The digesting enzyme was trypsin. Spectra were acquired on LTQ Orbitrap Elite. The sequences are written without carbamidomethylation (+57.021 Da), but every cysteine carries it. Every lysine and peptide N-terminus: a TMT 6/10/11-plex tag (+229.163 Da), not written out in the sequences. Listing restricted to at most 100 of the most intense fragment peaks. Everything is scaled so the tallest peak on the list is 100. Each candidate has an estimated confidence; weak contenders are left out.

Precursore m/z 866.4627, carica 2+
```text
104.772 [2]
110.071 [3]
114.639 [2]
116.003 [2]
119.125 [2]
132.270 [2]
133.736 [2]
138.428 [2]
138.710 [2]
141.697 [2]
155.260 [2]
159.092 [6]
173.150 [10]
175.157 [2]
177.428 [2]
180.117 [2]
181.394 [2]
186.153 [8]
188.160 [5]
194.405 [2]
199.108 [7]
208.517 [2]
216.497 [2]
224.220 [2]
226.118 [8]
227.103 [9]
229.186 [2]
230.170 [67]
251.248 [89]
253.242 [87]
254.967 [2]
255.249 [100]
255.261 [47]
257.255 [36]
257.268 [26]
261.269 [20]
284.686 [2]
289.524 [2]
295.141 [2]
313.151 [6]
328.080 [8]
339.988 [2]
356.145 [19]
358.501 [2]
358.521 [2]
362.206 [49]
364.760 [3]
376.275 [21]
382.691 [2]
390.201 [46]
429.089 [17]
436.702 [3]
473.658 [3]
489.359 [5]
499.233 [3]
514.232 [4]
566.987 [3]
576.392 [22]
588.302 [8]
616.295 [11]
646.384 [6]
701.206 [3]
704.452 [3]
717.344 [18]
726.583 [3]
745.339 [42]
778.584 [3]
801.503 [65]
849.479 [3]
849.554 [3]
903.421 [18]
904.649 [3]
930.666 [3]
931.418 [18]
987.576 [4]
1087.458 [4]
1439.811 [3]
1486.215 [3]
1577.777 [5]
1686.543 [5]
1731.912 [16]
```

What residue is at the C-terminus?
K = lysine.

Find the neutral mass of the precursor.
A neutral mass of 1730.911 Da follows from (m/z − 1.00728) × 2.

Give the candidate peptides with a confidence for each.
* CPEEWPQSLK | 99%

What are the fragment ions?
{"immonium W": 159.092, "tag ion": 230.170, "int. PQS-H2O": 295.141, "int. PQS": 313.151, "int. PEE": 356.145, "a(1)": 362.206, "y(1)": 376.275, "b(1)": 390.201, "y(2)": 489.359, "int. WPQS": 499.233, "y(3)": 576.392, "a(3)": 588.302, "b(3)": 616.295, "y(4)": 704.452, "a(4)": 717.344, "b(4)": 745.339, "y(5)": 801.503, "a(5)": 903.421, "b(5)": 931.418, "y(6)": 987.576, "parent": 1731.912}

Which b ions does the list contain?
b1, b3, b4 and b5.

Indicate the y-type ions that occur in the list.
y1, y2, y3, y4, y5 and y6.